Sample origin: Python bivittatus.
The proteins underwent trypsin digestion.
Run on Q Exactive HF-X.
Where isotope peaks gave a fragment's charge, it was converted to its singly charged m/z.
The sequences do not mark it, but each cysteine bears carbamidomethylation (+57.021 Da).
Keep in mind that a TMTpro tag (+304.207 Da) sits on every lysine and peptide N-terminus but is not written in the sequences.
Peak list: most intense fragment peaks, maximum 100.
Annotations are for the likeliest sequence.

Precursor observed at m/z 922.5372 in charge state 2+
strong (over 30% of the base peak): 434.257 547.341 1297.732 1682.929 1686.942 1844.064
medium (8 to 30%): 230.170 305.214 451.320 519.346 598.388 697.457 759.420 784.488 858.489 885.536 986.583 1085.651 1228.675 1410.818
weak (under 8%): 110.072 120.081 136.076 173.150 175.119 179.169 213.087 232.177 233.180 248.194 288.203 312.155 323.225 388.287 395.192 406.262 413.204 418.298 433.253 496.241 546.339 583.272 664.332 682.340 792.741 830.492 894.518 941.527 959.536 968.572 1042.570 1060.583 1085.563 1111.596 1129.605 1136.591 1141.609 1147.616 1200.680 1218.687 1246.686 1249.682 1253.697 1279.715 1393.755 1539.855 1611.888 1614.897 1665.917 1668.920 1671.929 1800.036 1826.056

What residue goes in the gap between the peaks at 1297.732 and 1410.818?
Observed 113.086, residue mass 113.084, matched to leucine or isoleucine (L/I).

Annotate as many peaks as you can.
451.320 is y1 | 598.388 is y2 | 697.457 is y3 | 784.488 is y4 | 885.536 is y5 | 986.583 is y6 | 1085.651 is y7 | 1200.680 is y8 | 1297.732 is y9 | 1410.818 is y10 | 434.257 is b1 | 547.341 is b2 | 759.420 is b4 | 858.489 is b5 | 959.536 is b6 | 1060.583 is b7 | 1147.616 is b8 | 1246.686 is b9 | 1393.755 is b10 | 968.572 is y6-H2O | 1279.715 is y9-H2O | 941.527 is b6-H2O | 1042.570 is b7-H2O | 1129.605 is b8-H2O | 1228.675 is b9-H2O | 406.262 is a1 | 519.346 is a2 | 830.492 is a5 | 1218.687 is a9 | 1844.064 is parent | 213.087 is PD internal | 312.155 is PDV internal | 413.204 is PDVT internal | 120.081 is imm. F | 305.214 is tag ion

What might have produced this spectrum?
- ELPDVTTSVFK: confident, 99%

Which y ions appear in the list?
y1, y2, y3, y4, y5, y6, y7, y8, y9 and y10.

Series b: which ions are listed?
b1, b2, b4, b5, b6, b7, b8, b9 and b10.